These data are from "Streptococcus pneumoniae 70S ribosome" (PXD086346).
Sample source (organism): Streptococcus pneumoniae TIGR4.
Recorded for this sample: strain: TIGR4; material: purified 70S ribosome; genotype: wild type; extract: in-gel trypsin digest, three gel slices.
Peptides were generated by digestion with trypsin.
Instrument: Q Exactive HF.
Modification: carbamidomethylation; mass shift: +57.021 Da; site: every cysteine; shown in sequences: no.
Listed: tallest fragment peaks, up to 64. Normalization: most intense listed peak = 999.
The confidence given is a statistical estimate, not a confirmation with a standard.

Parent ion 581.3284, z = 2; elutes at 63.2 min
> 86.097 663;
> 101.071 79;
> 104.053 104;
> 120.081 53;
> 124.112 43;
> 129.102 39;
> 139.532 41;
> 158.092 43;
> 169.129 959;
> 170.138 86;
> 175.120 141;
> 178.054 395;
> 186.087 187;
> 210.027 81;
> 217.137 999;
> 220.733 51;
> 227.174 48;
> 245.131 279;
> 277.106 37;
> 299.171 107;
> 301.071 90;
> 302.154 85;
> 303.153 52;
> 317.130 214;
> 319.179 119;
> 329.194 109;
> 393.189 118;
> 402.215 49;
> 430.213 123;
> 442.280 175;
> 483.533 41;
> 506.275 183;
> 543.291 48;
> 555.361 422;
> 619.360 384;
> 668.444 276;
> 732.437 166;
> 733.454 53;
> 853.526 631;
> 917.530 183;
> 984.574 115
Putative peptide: IMGQILLAM(ox)R 99%
Mods: oxidation on M9
Calculated mass: 1160.6410 Da
Precursor mass error: +1.1 ppm
Matched intensity: 72%
Bond coverage: 7 of 9
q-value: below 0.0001
Species: Streptococcus pneumoniae
Precursor neutral mass: 1160.642 Da
Order taken from the database: I1-M2, A8-M9
Explained peaks: y1 = 175.120 | y3 = 393.189 | y4 = 506.275 | y5 = 619.360 | y6 = 732.437 | y8 = 917.530 | b2 = 245.131 | b3 = 302.154 | b4 = 430.213 | b5 = 543.291 | y1-NH3 = 158.092 | y3-CH4SO = 329.194 | y4-CH4SO = 442.280 | y5-CH4SO = 555.361 | y6-CH4SO = 668.444 | y8-CH4SO = 853.526 | a2 = 217.137 | a4 = 402.215 | internal-GQ = 186.087 | internal-IL = 227.174 | internal-GQI = 299.171 | internal-MGQ = 317.130 | imm L/I = 86.097 | imm Q = 101.071 | imm M = 104.053